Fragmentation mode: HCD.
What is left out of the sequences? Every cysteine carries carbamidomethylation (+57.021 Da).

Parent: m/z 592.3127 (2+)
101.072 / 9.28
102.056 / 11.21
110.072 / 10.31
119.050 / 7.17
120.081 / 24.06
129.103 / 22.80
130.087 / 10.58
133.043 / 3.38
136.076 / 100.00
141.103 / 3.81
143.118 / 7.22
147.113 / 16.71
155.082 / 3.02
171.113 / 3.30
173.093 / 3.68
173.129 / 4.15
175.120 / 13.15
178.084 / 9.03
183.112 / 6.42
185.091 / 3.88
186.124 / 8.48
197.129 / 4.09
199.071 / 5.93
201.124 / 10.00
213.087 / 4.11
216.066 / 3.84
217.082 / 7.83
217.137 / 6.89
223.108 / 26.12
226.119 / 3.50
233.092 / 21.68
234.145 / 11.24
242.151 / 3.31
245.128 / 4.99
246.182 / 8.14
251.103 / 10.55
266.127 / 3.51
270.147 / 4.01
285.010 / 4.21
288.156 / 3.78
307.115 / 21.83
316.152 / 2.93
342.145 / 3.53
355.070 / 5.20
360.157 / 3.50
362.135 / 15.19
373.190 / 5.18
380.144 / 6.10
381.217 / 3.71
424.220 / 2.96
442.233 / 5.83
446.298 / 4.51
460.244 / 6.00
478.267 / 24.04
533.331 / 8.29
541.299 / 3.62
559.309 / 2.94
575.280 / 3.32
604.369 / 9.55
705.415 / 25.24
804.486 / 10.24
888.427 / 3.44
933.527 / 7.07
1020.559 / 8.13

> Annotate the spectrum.
imm. E (102.056) | y1-H2O (129.103) | y1-NH3 (130.087) | imm. Y (136.076) | y1 (147.113) | int TA-H2O (155.082) | int TA (173.093) | int VT-CO (173.129) | int VT-H2O (183.112) | int SE-H2O (199.071) | int VT (201.124) | int SE (217.082) | a2 (223.108) | b2-H2O (233.092) | y2 (246.182) | b2 (251.103) | int SSL-H2O (270.147) | int SSL (288.156) | int SEV (316.152) | b3-H2O (362.135) | b3 (380.144) | y4 (446.298) | y5 (533.331) | y6 (604.369) | y7 (705.415) | y8 (804.486) | y9 (933.527) | y10 (1020.559)

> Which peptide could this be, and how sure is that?
YSEVTASSLVK
Estimated probability: 0.99

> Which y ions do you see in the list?
y1, y2, y4, y5, y6, y7, y8, y9 and y10.

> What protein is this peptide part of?
Alpha-adducin (ADD1, P35611), residues 189 to 199.